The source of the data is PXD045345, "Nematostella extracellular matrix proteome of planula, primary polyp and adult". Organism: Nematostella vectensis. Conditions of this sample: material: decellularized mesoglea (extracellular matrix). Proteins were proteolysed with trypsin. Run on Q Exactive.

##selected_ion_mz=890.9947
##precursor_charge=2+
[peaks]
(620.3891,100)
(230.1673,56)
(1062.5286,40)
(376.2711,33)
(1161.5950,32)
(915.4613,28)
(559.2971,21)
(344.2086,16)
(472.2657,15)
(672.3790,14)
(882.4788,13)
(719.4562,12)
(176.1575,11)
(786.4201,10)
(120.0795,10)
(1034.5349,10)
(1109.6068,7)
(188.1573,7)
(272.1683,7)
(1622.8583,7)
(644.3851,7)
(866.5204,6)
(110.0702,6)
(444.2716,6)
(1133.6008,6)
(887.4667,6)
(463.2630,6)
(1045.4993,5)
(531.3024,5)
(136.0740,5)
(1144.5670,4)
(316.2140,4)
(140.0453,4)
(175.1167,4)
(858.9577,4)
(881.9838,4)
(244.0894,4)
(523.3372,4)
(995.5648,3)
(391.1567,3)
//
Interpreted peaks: 376.2711 (y1); 523.3372 (y2); 620.3891 (y3); 719.4562 (y4); 866.5204 (y5); 995.5648 (y6); 1109.6068 (y7); 344.2086 (b1); 472.2657 (b2); 559.2971 (b3); 672.3790 (b4); 786.4201 (b5); 915.4613 (b6); 1062.5286 (b7); 1161.5950 (b8); 1045.4993 (b7-NH3); 1144.5670 (b8-NH3); 316.2140 (a1); 444.2716 (a2); 531.3024 (a3); 644.3851 (a4); 887.4667 (a6); 1034.5349 (a7); 1133.6008 (a8); 881.9838 (parent-H2O²⁺); 882.4788 (parent-NH3²⁺); 244.0894 (int. NE); 391.1567 (int. NEF); 120.0795 (imm. F); 230.1673 (tag ion)
Likeliest peptide: (+229.16)-NQSINEFVPFK(+229.16)
Match confidence: high, 99%
Other possibilities: none close
Formula: C77[13C]8H131N17[15N]2O22 | Monoisotopic mass: 1779.9925 Da | Intensity explained: 89% | Bond coverage: 10 of 10 | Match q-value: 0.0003 | Protein match: Creatine kinase (NEMVEDRAFT_v1g106603, A7S6L6) | Residues: 360-370 | Taxon: Nematostella vectensis